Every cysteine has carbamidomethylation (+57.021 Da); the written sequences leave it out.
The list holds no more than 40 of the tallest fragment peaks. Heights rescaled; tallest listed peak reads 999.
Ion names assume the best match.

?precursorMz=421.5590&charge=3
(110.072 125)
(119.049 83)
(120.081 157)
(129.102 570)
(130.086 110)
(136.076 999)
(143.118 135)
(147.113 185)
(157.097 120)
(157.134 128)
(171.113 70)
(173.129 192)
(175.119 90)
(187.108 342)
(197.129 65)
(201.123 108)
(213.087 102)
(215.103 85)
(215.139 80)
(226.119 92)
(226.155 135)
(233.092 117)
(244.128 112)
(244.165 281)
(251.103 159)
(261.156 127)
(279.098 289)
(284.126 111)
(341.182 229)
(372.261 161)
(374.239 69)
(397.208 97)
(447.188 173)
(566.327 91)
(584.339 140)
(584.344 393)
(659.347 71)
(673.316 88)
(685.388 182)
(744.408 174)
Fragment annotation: y1-18 = 129.102, y1-17 = 130.086, Imm-Y = 136.076, y1 = 147.113, y2-18 = 226.155, y2 = 244.165, a2 = 251.103, b2 = 279.098, int PDK = 341.182, y3 = 372.261, b4-18 = 447.188, y5-18 = 566.327, y5 = 584.339, y6 = 685.388
Shortlist: {"YDVSITPDKPK": "high, 99%"}
Mods: none
Molecular formula: C57H91N13O19
Theoretical neutral mass: 1261.6554 Da
Precursor mass error: -0.2 ppm
Observed mass: 1261.655 Da

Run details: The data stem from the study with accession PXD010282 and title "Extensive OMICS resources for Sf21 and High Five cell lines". Species in the dataset: Spodoptera frugiperda and Trichoplusia ni. Sample details: strain: Sf21; material: cells; extract: tryptic peptides, high pH reversed-phase prefractionated; method: MaxQuant Andromeda peak list, HCD FTMS. Digest: trypsin. Where isotope peaks gave a fragment's charge, it was converted to its singly charged m/z.